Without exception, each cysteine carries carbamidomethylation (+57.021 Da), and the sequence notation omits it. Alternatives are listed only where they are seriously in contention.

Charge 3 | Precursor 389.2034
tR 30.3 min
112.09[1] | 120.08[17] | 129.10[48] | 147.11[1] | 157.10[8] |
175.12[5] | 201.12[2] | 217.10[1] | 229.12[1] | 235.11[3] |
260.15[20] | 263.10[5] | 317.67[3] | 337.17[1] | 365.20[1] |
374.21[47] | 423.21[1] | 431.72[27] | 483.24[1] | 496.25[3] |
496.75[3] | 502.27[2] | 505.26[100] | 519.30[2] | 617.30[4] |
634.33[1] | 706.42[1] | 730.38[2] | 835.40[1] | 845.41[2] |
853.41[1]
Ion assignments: 175.12: y1 +R, 519.30: y4 +STR, 260.15: y4^2+, 634.33: y5 +D, 317.67: y5^2+, 374.21: y6^2+ +L, 431.72: y7^2+ +D, 505.26: y8^2+ +F, 337.17: y8^3+, 157.10: b2 +GV, 617.30: y5-NH3, 730.38: y6-NH3, 365.20: y6-H2O^2+, 845.41: y7-NH3, 423.21: y7-NH3^2+, 496.75: y8-NH3^2+, 129.10: a2, 201.12: int. DL-CO, 229.12: int. DL, 235.11: int. FD-CO, 263.10: int. FD, 112.09: immonium R-NH3, 120.08: immonium F
Likeliest peptide: GVFDLDSTRR
ID confidence: 0.99
Modified residues: none
Chemical formula: C49H80N16O17
Precursor mass error: -0.3 ppm
Matched intensity: 96%
Bonds covered: 6 of 9
Neutral mass: 1164.588 Da

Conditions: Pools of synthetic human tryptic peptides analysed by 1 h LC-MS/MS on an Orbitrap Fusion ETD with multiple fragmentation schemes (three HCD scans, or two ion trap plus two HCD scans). Conditions of this sample: run type: standard. The experiment used HCD for fragmentation. The peptides are synthetic standards.